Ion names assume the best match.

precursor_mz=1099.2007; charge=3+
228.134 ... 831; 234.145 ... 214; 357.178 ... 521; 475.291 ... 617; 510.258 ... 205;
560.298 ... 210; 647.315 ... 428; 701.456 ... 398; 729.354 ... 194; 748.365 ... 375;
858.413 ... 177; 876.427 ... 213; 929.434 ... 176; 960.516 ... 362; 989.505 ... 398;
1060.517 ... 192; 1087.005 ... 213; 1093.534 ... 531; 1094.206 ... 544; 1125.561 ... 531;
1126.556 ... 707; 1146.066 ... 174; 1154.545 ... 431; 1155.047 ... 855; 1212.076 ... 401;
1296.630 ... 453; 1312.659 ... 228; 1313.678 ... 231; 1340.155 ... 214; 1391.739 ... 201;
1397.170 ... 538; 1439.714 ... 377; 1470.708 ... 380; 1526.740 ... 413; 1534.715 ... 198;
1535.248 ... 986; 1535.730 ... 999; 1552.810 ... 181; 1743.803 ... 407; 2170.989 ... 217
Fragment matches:
234.15  y2+ +SK
510.26  y4+ +FE
647.32  y5+ +H
748.37  y6+ +T
876.43  y7+ +Q
989.51  y8+ +I
1126.56  y9+ +H
729.35  y12++ +TTE
1743.80  y16+
2170.99  y19+ +WQL
1154.55  y20++ +H
1534.72  y27++
228.13  b2+ +VQ
357.18  b3+ +E
1125.56  b10+
1439.71  b12+ +WQ
1552.81  b13+ +L
858.41  b8-NH3+
1093.53  precursor-NH3+++
1155.05  y20++ isotope
Peptide: VQEFNSGLLHWQLGGGDTTEHIQTHFESK 0.99
Modified residues: none; Calculated mass: 3294.5694 Da; Error: +3.3 ppm; Protein's organism: Homo sapiens; Measured neutral mass: 3294.580 Da; Residues the ladder does not order: V1-Q2, F4-L9, W11-Q12, G14-D17, T18-E20, F26-E27, S28-K29

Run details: The sample comes from Homo sapiens. Experimental condition: strain: U2OS; treatment: hydroxyurea; time: 2 h; extract: His10-SUMO-2 conjugate purification (denaturing). The protease here was trypsin. MS/MS fragmentation: HCD.